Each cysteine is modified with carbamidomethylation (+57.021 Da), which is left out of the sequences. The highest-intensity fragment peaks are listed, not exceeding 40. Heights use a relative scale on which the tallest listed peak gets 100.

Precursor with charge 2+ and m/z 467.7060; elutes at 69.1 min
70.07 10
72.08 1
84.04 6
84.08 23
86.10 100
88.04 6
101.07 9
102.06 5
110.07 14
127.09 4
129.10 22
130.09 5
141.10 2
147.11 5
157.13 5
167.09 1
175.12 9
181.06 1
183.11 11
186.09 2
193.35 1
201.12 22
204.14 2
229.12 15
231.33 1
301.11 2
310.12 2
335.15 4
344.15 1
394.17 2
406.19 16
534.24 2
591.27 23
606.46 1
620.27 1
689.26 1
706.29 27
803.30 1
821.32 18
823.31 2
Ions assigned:
175.12	y1 +R
335.15	y2 +C
406.19	y3 +A
534.24	y4 +Q
591.27	y5 +G
706.29	y6 +D
821.32	y7 +D
229.12	b2 +LD
344.15	b3 +D
689.26	y6-NH3
201.12	a2
186.09	internal-GQ
301.11	internal-DGQ
84.04	imm. Q-NH3
86.10	imm. L/I
88.04	imm. D
101.07	imm. Q
Interpretation: LDDGQACR
Probability: 0.99
PTMs: only the fixed ones; Precursor mass error: +0.0 ppm; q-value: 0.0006; Protein: Putative beta-lactamase HcpE (hcpE, O25021); Residues: 199-206; Protein's organism: Helicobacter pylori; Measured neutral mass: 933.397 Da

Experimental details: The sample: organism: Helicobacter pylori. Protein cleavage by trypsin.